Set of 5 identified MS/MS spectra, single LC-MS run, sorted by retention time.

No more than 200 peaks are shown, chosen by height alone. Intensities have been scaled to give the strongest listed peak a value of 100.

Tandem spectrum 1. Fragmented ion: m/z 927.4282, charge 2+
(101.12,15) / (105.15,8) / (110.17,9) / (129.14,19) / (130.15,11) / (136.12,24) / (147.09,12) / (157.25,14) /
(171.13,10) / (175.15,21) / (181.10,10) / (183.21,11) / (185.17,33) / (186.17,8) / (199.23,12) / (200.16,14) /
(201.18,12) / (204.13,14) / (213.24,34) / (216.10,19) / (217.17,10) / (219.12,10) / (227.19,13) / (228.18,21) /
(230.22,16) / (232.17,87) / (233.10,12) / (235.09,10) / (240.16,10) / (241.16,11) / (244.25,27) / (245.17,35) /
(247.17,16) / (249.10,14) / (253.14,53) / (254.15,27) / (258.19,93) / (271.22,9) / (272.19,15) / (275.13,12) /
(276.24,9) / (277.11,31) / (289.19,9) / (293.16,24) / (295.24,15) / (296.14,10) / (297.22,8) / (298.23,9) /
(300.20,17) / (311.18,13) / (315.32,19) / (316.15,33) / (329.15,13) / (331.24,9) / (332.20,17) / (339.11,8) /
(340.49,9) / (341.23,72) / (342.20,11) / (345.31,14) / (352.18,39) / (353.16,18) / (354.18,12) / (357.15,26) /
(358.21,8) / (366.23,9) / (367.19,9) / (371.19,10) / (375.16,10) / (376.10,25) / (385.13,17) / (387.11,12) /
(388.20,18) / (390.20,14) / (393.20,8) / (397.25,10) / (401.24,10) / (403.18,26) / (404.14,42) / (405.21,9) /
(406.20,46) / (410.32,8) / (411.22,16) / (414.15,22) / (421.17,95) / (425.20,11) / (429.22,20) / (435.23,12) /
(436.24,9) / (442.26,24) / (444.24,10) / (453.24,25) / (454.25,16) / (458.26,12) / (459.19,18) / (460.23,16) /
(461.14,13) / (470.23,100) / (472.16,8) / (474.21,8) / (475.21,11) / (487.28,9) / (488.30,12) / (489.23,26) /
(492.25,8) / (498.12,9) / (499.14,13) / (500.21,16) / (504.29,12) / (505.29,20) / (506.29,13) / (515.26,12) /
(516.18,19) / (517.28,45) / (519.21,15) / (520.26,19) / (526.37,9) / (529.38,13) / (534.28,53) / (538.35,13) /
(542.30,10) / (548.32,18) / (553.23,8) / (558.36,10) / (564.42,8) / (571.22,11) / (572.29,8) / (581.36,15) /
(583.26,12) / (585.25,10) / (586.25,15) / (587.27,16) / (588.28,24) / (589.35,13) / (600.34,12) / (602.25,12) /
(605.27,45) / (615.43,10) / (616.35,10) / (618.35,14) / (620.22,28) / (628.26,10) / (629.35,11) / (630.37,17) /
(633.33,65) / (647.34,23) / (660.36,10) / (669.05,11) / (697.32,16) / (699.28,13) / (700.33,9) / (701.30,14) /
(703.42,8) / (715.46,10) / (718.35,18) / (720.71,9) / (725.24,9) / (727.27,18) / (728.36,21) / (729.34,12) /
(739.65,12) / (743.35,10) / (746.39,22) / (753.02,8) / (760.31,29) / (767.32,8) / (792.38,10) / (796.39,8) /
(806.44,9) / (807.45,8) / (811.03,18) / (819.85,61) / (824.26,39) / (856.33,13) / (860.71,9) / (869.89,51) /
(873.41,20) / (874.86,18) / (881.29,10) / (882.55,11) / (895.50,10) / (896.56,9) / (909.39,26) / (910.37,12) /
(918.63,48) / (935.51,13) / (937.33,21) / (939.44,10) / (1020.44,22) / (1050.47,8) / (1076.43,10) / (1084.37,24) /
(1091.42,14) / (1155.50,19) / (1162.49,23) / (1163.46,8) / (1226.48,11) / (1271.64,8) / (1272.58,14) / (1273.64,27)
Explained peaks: y1+ at 147.09; y2+ at 204.13; y3+ at 332.20; y5+ at 620.22; y6+ at 767.32; y7+ at 824.26; y8+ at 937.33; y9+ at 1084.37; y10+ at 1155.50; y11+ at 1226.48; b2+ at 185.17; b3+ at 300.20; b4+ at 429.22; b5+ at 500.21; b6+ at 628.26; b7+ at 699.28; b4-H2O+ at 411.22; a3+ at 272.19; a5+ at 472.16; p-H2O++ at 918.63
Candidate peptides:
1. ALDEAQAAFLGM[+15.9949]C[+57.0215]QQGK (0.90)
Error: -1.6 ppm
Cleavages seen: 14 of 16

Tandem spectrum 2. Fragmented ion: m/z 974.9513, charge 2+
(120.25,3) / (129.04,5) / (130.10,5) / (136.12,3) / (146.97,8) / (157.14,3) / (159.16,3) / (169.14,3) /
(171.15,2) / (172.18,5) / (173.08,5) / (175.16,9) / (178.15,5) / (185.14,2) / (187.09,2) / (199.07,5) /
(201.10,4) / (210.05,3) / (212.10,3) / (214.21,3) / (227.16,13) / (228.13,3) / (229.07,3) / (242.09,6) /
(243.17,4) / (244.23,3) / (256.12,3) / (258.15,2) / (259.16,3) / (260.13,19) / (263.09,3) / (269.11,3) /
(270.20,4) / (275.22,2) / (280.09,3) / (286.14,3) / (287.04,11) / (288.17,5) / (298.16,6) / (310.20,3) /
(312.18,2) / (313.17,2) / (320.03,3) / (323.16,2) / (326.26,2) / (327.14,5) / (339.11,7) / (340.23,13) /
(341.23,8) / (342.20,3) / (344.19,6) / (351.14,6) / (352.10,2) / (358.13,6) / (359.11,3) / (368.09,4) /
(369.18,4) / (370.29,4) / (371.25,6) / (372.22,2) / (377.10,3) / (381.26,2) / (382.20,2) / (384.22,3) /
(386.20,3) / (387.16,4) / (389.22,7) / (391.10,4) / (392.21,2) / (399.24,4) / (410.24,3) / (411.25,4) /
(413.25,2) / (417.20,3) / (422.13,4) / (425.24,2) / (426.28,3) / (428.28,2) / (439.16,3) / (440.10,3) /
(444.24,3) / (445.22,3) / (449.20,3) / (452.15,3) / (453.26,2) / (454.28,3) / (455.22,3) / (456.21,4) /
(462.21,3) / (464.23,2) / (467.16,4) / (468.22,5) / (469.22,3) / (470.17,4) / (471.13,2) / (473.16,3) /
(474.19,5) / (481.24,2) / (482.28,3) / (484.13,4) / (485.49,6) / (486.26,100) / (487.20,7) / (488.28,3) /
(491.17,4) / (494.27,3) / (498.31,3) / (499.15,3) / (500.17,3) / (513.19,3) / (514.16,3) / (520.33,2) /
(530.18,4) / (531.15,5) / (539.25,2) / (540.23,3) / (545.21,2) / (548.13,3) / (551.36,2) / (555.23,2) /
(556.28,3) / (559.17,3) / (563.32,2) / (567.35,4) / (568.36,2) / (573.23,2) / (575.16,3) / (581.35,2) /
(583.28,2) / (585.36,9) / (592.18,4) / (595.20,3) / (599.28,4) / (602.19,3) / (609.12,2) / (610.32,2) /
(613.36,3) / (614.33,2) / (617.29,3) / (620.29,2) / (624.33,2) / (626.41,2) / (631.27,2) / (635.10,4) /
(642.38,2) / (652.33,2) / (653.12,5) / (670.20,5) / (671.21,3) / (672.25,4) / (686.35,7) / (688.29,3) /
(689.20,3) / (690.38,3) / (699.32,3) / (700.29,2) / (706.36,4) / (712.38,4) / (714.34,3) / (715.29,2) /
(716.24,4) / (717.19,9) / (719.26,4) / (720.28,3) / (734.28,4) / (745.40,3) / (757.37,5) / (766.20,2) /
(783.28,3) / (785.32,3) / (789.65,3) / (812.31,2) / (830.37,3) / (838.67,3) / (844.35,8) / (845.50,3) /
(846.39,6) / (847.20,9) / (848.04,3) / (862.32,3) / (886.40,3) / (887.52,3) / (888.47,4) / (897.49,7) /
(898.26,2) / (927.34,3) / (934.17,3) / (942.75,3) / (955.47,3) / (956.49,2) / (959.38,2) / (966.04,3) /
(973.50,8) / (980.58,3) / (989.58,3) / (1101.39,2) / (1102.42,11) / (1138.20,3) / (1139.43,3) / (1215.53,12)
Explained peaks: y1+ at 146.97; y2+ at 260.13; y3+ at 389.22; y4+ at 486.26; y5+ at 585.36; y6+ at 686.35; y7+ at 757.37; y8+ at 844.35; y10+ at 1102.42; y11+ at 1215.53; b3+ at 229.07; b5+ at 491.17; b6+ at 548.13; b7+ at 734.28; b8+ at 847.20; b7-H2O+ at 716.24; b7-NH3+ at 717.19; y4+ M+1 at 487.20; y8+ M+1 at 845.50; b8+ M+1 at 848.04
Candidate peptides:
1. NGGDM[+15.9949]GWLEESATVPELK (0.99)
Error: -0.2 ppm
Cleavages seen: 13 of 17

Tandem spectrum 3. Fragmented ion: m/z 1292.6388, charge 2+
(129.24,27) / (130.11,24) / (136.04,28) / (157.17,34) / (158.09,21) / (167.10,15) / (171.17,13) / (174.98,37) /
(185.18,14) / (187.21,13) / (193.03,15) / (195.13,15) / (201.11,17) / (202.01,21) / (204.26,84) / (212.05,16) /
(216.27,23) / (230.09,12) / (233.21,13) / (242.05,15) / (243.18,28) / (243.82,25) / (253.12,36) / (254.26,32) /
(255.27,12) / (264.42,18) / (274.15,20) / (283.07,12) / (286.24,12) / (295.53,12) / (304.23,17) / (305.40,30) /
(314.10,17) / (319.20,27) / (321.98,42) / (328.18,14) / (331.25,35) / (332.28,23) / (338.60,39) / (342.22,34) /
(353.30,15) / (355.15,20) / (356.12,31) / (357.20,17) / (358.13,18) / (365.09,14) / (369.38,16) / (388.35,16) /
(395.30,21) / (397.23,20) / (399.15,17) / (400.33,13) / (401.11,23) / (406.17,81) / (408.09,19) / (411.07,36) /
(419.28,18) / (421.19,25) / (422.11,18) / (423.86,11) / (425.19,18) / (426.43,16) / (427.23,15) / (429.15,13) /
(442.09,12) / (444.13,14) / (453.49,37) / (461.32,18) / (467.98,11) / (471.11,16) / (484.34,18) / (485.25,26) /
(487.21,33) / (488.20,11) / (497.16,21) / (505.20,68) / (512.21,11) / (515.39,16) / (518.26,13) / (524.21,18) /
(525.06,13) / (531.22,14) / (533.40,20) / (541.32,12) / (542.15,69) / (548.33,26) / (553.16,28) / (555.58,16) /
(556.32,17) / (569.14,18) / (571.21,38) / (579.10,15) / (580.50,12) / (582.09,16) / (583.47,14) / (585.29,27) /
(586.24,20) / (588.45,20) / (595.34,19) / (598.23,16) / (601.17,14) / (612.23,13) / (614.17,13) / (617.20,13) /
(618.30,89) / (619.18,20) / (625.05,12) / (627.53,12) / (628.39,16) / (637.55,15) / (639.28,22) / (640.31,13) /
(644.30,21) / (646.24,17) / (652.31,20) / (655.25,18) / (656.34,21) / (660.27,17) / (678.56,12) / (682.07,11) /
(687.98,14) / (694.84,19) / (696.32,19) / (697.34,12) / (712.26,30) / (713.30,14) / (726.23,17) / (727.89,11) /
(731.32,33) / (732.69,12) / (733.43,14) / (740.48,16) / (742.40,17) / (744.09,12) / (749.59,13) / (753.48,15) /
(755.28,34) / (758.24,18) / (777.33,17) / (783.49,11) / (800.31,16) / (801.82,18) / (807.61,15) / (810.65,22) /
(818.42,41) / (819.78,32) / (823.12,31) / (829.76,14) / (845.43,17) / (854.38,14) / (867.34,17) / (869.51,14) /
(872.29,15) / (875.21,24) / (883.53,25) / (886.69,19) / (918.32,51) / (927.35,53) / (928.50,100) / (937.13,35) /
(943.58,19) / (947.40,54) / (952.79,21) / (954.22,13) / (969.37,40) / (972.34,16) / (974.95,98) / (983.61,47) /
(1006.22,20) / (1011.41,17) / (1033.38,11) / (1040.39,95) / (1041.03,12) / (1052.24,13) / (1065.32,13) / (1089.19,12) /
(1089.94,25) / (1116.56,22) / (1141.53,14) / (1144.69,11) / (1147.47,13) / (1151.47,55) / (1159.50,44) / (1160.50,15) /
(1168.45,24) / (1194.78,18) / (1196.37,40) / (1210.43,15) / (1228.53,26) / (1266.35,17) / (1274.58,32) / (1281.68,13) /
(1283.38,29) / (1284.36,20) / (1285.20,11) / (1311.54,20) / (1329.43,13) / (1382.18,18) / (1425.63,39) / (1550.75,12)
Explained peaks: y2+ at 204.26; y3+ at 319.20; y4+ at 406.17; y5+ at 505.20; y6+ at 618.30; y7+ at 731.32; y8+ at 818.42; y9+ at 947.40; y11+ at 1159.50; b5+ at 628.39; b6+ at 742.40; b7+ at 928.50; b11+ at 1425.63; b15++ at 927.35; y11-H2O+ at 1141.53; y6+ M+1 at 619.18; y11+ M+1 at 1160.50
Candidate peptides:
1. RPNLFNWHMTQPDESILVSDGK (0.99)
Error: +3.5 ppm
Cleavages seen: 12 of 21

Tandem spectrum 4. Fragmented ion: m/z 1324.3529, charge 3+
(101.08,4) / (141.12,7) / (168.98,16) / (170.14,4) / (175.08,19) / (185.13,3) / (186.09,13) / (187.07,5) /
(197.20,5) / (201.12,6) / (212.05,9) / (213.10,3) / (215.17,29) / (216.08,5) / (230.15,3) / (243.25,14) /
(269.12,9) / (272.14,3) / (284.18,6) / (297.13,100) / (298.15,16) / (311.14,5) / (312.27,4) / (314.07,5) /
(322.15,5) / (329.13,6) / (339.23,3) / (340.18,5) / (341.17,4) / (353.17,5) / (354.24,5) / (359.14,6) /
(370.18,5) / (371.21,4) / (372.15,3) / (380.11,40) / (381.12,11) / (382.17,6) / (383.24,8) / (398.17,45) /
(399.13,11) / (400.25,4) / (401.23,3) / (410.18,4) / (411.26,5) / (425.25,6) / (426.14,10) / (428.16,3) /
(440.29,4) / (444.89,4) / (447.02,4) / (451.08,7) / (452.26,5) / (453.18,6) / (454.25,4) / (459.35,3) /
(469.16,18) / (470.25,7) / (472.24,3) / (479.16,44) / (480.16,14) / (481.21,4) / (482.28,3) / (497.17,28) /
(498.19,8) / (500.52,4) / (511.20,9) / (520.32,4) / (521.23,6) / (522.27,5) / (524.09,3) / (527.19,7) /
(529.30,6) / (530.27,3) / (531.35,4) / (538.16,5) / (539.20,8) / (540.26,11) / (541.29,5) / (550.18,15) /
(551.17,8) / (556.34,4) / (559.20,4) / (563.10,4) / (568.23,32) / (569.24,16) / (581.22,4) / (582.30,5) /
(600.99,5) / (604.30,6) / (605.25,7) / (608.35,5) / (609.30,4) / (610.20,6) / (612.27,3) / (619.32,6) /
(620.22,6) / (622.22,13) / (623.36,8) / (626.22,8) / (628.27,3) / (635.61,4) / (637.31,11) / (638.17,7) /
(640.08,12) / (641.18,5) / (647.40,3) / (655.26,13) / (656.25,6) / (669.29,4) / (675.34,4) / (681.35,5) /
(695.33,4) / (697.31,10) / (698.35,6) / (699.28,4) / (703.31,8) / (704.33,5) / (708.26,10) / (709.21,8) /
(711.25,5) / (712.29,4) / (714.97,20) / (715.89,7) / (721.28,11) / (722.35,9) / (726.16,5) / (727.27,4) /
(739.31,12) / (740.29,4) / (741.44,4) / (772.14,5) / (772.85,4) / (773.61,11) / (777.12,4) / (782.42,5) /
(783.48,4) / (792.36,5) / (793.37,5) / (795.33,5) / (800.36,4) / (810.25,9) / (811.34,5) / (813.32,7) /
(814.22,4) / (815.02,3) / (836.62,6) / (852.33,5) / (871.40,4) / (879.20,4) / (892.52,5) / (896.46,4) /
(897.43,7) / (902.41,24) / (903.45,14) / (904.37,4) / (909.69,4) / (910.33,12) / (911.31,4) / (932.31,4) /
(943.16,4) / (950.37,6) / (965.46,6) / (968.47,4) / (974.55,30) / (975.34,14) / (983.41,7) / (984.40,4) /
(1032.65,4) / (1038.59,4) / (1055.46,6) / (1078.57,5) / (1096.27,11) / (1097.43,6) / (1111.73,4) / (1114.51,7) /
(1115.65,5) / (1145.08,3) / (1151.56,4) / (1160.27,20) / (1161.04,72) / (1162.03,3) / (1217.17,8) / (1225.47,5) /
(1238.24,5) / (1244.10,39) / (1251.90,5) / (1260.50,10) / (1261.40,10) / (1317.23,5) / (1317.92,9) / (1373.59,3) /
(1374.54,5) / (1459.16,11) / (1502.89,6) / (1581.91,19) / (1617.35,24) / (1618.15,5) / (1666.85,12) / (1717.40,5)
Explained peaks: y1+ at 175.08; y3+ at 359.14; y4+ at 472.24; y7+ at 773.61; y8+ at 902.41; y10+ at 1114.51; y13++ at 714.97; y17++ at 974.55; y20++ at 1161.04; y26++ at 1459.16; y31++ at 1666.85; y35+++ at 1244.10; b2+ at 243.25; b3+ at 340.18; b4+ at 411.26; b5+ at 539.20; b6+ at 640.08; b7+ at 739.31; b8+ at 810.25; b9+ at 897.43; b10+ at 968.47; b11+ at 1055.46; b6-H2O+ at 622.22; b7-H2O+ at 721.28; a2+ at 215.17; a5+ at 511.20; y16++ or y24-H2O+++ at 910.33; b6+ M+1 at 641.18; b7+ M+1 at 740.29; b8+ M+1 at 811.34; y8+ M+1 at 903.45; y10+ M+1 at 1115.65
Candidate peptides:
1. EIPAQTVASASGLILSIPC[+57.0215]DEFKDSARPDETISLALR (0.99)
Error: +0.3 ppm
Cleavages seen: 19 of 36

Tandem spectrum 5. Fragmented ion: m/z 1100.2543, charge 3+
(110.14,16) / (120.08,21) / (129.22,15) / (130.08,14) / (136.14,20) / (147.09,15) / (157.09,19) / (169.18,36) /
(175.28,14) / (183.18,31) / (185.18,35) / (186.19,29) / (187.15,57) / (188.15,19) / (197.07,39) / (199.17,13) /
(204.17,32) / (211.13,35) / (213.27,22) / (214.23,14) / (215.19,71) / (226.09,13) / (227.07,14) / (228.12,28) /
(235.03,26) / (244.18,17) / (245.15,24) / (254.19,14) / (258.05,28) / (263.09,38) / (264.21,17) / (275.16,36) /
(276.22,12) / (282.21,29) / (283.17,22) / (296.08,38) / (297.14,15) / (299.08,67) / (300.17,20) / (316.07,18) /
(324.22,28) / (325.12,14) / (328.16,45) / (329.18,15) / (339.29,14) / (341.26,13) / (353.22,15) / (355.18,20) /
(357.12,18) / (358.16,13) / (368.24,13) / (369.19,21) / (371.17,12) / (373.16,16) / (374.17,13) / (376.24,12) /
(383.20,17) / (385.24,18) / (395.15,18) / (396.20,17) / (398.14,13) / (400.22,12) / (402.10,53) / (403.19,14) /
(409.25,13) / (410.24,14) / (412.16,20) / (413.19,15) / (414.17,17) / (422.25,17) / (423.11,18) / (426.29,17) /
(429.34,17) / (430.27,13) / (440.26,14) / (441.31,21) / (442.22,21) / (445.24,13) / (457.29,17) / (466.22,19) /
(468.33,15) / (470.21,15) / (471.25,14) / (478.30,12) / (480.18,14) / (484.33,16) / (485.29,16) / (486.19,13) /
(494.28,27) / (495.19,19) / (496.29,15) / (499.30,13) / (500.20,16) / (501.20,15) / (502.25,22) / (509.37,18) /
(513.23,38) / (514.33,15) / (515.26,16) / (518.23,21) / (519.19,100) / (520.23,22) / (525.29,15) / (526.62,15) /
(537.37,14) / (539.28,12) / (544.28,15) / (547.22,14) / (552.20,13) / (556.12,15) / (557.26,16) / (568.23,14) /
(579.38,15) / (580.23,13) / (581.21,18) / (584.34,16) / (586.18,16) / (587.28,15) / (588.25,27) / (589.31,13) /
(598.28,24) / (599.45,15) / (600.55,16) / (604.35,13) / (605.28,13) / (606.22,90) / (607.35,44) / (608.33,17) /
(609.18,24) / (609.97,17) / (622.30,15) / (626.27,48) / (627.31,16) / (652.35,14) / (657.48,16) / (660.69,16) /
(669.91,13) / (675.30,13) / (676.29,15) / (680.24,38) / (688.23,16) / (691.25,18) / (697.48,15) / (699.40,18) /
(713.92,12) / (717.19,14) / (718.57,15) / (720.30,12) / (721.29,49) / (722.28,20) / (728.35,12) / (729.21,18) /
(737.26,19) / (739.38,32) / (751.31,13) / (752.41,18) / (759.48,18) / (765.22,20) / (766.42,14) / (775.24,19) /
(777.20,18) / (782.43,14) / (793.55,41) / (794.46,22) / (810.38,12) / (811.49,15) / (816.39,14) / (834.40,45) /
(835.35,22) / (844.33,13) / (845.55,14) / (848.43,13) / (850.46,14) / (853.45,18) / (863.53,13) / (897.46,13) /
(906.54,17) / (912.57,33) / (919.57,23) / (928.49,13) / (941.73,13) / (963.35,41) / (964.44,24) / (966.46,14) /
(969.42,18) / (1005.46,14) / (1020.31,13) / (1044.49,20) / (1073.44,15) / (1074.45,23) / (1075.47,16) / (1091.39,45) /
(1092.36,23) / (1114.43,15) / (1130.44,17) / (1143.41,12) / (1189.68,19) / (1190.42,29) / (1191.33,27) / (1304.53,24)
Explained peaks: y1+ at 147.09; y2+ at 204.17; y3+ at 275.16; y4+ at 422.25; y5+ at 519.19; y6+ at 606.22; y7+ at 721.29; y8+ at 834.40; y9+ at 963.35; y10+ at 1091.39; y12+ at 1304.53; b2+ at 215.19; b3+ at 328.16; b4+ at 385.24; b5+ at 513.23; b6+ at 626.27; b7+ at 739.38; b8+ at 810.38; y8-H2O+ at 816.39; b2-H2O+ at 197.07; a2+ at 187.15; F immonium at 120.08; b5+ M+1 at 514.33; y5+ M+1 at 520.23; y6+ M+1 at 607.35; b6+ M+1 at 627.31; y7+ M+1 at 722.28; y8+ M+1 at 835.35; y9+ M+1 at 964.44; y10+ M+1 at 1092.36
Candidate peptides:
1. DVIGQLLAEGVHWPAPVVINVQEIDSPFAGK (0.99)
Error: +0.4 ppm
Cleavages seen: 18 of 30

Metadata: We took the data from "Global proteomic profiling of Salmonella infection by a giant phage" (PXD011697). The sample derives from Salmonella phage SPN3US. Sample details: material: cells; medium: M9CA medium with glucose. For digestion, trypsin was used. Measured on Orbitrap Fusion Lumos. Fragments were measured at unit resolution, so match them within 0.5 m/z.